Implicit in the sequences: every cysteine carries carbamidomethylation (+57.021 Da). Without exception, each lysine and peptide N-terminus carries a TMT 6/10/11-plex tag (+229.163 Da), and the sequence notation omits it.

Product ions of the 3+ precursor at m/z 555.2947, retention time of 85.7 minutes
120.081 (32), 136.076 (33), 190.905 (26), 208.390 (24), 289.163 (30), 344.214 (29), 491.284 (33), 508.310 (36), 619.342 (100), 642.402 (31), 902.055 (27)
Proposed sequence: NFQLVMNALDNR - 90%
Modified residues: only the fixed ones
Elemental formula: C69[13C]4H119N20[15N]O21S
Error: -5.5 ppm
Matched intensity: 56%
Bond coverage: 4 of 11
Protein: SUMO-activating enzyme subunit 2 (uba2, Q7SXG4)
Location: 109-120
Measured neutral mass: 1662.862 Da
Stretches of unproven order: L4-D10, N11-R12
Labelled peaks: y2 +NR (289.163); b1 +N (344.214); b2 +F (491.284); b3 +Q (619.342); Imm-F (120.081)

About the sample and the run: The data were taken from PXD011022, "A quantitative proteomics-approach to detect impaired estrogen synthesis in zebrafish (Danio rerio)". Sample organism: Danio rerio. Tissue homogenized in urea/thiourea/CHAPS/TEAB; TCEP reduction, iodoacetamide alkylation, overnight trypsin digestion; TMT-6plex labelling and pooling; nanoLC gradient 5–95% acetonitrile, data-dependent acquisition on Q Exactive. Conditions of this sample: material: testis; time: 21 days exposure. Protease used: trypsin. Instrument: Q Exactive.